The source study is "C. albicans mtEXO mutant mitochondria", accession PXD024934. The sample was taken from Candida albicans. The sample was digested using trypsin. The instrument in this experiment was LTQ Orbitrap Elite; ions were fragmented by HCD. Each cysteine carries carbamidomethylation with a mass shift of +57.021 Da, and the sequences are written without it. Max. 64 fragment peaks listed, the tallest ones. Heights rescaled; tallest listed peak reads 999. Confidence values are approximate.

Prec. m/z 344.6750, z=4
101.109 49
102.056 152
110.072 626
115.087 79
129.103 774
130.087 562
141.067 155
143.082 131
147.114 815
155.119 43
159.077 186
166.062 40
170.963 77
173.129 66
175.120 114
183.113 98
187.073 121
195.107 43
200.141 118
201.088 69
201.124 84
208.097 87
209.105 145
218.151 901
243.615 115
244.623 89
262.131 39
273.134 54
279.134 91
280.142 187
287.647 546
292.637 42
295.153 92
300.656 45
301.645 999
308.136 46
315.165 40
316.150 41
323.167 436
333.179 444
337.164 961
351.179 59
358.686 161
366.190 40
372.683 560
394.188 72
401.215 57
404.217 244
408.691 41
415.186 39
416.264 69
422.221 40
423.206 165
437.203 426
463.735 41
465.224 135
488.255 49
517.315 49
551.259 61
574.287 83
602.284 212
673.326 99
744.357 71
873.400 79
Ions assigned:
- y1 +K, 147.114
- y2 +A, 218.151
- y3 +D, 333.179
- y4 +A, 404.217
- b5, 394.188
- b6 +A, 465.224
- b7 +H, 602.284
- b7++, 301.645
- b8 +A, 673.326
- b8++, 337.164
- b9 +A, 744.357
- b9++, 372.683
- b10 +E, 873.400
- b10++, 437.203
- y1-H2O, 129.103
- y1-NH3, 130.087
- y2-H2O, 200.141
- y2-NH3, 201.124
- y3-H2O, 315.165
- y3-NH3, 316.150
- b7-H2O++, 292.637
- a5, 366.190
- a7, 574.287
- int. AA-CO, 115.087
- int. AA, 143.082
- int. AD-CO, 159.077
- int. AD, 187.073
- int. AE, 201.088
- int. AH, 209.105
- int. AHA, 280.142
- int. AHAA, 351.179
- int. EVAD, 415.186
- K immonium, 101.109
- E immonium, 102.056
- H immonium, 110.072
Proposed peptide: GGAHAAHAAEVADAK, 0.99
Modifications: none | Monoisotopic mass: 1374.6640 Da | Error: +5.0 ppm | Share of listed intensity explained: 76% | Bond coverage: 10 of 14 | Precursor neutral mass: 1374.671 Da | Residues the ladder does not order: G1-A5